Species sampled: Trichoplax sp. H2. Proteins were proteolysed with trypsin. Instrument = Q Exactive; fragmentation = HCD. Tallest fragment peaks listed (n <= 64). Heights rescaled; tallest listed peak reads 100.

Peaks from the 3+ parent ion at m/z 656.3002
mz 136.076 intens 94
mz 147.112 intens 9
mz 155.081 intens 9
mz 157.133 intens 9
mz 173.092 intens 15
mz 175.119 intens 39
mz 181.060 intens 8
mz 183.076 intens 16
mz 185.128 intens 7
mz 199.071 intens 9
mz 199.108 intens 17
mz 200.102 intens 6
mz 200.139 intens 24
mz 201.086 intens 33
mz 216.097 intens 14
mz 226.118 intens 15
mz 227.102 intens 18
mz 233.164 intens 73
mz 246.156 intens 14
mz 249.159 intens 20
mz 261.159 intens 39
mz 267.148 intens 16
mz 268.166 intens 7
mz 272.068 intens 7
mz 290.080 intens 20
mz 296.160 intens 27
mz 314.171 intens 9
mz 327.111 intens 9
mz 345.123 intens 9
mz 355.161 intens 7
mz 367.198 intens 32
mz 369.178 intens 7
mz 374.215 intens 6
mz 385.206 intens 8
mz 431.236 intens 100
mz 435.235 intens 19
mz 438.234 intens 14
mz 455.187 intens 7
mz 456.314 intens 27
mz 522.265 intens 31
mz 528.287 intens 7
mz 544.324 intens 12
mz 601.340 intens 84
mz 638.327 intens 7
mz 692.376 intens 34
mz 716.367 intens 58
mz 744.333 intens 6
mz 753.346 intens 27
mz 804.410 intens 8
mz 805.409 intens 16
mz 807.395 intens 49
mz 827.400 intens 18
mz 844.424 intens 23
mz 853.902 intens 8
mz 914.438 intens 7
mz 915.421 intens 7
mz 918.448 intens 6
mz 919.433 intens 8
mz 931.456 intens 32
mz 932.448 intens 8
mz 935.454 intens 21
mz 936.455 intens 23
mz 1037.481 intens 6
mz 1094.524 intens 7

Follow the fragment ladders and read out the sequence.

In neutral form, the 3+ precursor at m/z 656.3002 has a mass of 1965.879 Da.

y fragments, read from the C-terminus, starting with one water and one proton (19.018):
y1 175.119: +156.101 = R
y2 246.156: +71.037 = A
y3 374.215: +128.059 = Q
y4 431.236: +57.021 = G
y5 544.324: +113.088 = L/I
y6 601.340: +57.016 = G
y7 716.367: +115.027 = D
y8 844.424: +128.057 = Q
y9 931.456: +87.032 = S
y10 1094.524: +163.068 = Y
MH+ minus the last y ion: 872.36 = a gap, left open

b ions read from the N-terminal end; the starting point is a proton (1.007):
b2 201.086: +200.079 = a gap (could be A + E, in either order)
b3 314.171: +113.085 = L/I
b4 385.206: +71.035 = A
b(n) 744.333: +359.127 = a gap, left open

Given the precursor mass, the b ion at 744.333 and the y ion at 1094.524 break bonds that are 129.04 apart: E

Reading, N- to C-terminus: <gap 200.079>LA<gap 359.127>EYSQDGLGQAR (unresolved stretches are given as masses). I and L are not distinguished.

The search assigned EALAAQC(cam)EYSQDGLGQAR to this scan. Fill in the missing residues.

- EA: calculated 200.080, observed 200.079
- AQC(cam): calculated 359.126, observed 359.127
The peptide's calculated mass is 1965.885 Da.

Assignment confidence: 0.99
Peak labels: y(1) at 175.12, y(2) at 246.16, y(3) at 374.22, y(4) at 431.24, y(5) at 544.32, y(6) at 601.34, y(7) at 716.37, y(8) at 844.42, y(9) at 931.46, y(10) at 1094.52, y(17)++ at 919.43, b(2) at 201.09, b(3) at 314.17, b(4) at 385.21, b(7) at 744.33, y(8)-NH3 at 827.40, y(9)-NH3 at 914.44, b(2)-H2O at 183.08, b(3)-H2O at 296.16, b(4)-H2O at 367.20, b(5)-H2O at 438.23, a(2) at 173.09, internal AL-CO at 157.13, internal AL at 185.13, internal AQ at 200.10, internal SQ at 216.10, internal C(cam)E-H2O at 272.07, internal C(cam)E at 290.08, Imm-Y at 136.08